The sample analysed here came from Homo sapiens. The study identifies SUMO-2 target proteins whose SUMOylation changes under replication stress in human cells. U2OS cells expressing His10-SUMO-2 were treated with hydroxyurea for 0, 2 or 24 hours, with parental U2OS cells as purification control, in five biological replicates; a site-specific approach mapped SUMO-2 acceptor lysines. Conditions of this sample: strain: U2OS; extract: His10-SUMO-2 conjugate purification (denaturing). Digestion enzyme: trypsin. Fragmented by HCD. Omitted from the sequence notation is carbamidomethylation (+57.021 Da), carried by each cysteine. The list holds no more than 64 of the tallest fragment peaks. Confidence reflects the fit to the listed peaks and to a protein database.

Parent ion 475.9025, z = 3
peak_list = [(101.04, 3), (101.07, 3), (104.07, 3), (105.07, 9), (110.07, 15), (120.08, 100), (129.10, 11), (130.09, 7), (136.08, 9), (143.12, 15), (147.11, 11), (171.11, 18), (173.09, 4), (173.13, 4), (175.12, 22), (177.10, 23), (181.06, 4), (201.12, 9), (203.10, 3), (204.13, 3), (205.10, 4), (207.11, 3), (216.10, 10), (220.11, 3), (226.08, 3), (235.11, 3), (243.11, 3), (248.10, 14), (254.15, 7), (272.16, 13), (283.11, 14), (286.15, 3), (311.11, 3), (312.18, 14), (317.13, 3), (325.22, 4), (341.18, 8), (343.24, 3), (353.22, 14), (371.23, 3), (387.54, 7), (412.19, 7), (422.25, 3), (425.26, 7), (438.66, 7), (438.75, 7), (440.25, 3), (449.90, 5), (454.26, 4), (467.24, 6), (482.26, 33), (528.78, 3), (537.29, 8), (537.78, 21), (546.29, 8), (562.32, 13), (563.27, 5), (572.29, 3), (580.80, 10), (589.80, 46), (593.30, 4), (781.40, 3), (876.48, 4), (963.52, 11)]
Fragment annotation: y1 +R at 175.12 | y2 +H at 312.18 | y3 +I at 425.26 | y4 +H at 562.32 | y7 +SNL at 876.48 | y7²⁺ at 438.75 | y8 +S at 963.52 | y8²⁺ at 482.26 | y9²⁺ +Q at 546.29 | y10²⁺ +S at 589.80 | b1 +(carb)-G at 101.04 | b2 +F at 248.10 | y9-H2O²⁺ at 537.29 | y9-NH3²⁺ at 537.78 | y10-H2O²⁺ at 580.80 | b3-H2O at 317.13 | a2 at 220.11 | internal FS-CO at 207.11 | internal SQ at 216.10 | internal FS at 235.11 | immonium Q at 101.07 | immonium H at 110.07 | immonium F at 120.08
Matches:
1) (carb)-GFSQSSNLHIHR (99%)
Modifications: carbamylation on the N-terminus | Elemental formula: C60H92N22O19 | Monoisotopic mass: 1424.6909 Da | Precursor mass error: -3.7 ppm | Share of listed intensity explained: 57% | Residues the ladder does not order: S6-L8